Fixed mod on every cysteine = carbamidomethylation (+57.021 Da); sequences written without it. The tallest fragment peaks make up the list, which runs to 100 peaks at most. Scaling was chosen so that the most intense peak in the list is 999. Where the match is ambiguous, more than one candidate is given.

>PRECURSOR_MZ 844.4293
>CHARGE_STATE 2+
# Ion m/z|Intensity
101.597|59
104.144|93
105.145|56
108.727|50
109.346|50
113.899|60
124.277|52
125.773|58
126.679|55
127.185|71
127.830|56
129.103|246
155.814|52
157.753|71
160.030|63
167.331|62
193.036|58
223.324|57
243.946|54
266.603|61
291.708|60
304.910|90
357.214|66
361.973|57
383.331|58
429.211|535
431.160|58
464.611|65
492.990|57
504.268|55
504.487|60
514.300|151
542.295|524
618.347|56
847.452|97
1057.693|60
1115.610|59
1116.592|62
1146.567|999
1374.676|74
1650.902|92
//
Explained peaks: 618.347 [y_6]; 847.452 [y_8 +TQ]; 1146.567 [y_11 +PSD]; 1374.676 [y_13 +DI]; 429.211 [b_4]; 542.295 [b_5 +I]; 129.103 [y_1-H2O]; 514.300 [a_5]; 357.214 [internal KDI]
Top hit: NAKDIPSDTQSPVSTK
How sure: probable
Modified residues: none | Molecular formula: C70H118N20O28 | Theoretical neutral mass: 1686.8424 Da | Mass error: +0.9 ppm | Bonds covered: 5 of 15 | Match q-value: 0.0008 | Organism: Mus musculus | Neutral mass: 1686.844 Da

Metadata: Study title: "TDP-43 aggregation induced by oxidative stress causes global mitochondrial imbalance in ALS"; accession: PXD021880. organism=Mus musculus. The peptides come from proteins digested with trypsin. These spectra were measured on Q Exactive HF. The software merged each recognised isotope cluster into one peak at charge 1.